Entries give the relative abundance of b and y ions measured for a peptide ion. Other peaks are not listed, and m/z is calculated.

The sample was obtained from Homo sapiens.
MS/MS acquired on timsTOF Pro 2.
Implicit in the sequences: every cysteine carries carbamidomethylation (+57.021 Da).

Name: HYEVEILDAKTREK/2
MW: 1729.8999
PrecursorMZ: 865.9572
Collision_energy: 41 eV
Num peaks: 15
276.155 100 y2
301.130 59 b2
529.241 34 b4
658.283 28 b5
732.436 61 y6
771.367 51 b6
847.463 41 y7
884.451 27 b7
999.478 24 b8
1073.631 28 y9
1202.674 37 y10
1299.658 15 b11
1301.742 26 y11
1430.785 39 y12
1593.848 22 y13

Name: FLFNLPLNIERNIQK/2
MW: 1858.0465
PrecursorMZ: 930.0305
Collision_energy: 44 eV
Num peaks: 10
275.171 29 y2
408.228 85 b3
522.271 58 b4
635.355 62 b5
959.535 91 b8
1014.569 56 y8
1127.653 100 y9
1224.706 26 y10
1451.833 68 y12
1471.806 39 b12

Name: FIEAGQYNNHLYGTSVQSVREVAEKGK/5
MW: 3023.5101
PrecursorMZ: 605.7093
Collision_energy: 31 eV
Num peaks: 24
261.160 100 b2
332.229 22 y3
390.202 36 b3
461.239 46 b4
508.298 47 y9++
518.261 27 b5
532.309 29 y5
551.814 54 y10++
587.767 19 b10++
615.844 75 y11++
646.320 21 b6
665.378 42 y12++
708.894 28 y13++
725.841 40 b12++
754.352 42 b13++
759.418 38 y14++
760.420 40 y7
787.928 50 y15++
804.876 21 b14++
869.460 40 y16++
926.002 22 y17++
1015.589 32 y9
1102.621 25 y10
1439.710 31 b26++

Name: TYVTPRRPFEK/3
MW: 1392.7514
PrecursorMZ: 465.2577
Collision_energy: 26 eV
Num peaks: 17
265.118 7 b2
364.187 7 b3
437.748 10 b7++
465.234 2 b4
465.269 25 y7++
486.275 7 b8++
515.793 10 y8++
520.277 6 y4
559.809 5 b9++
565.327 23 y9++
624.330 13 b10++
646.859 100 y10++
676.378 5 y5
832.479 1 y6
929.532 4 y7
971.542 6 b8
1030.579 6 y8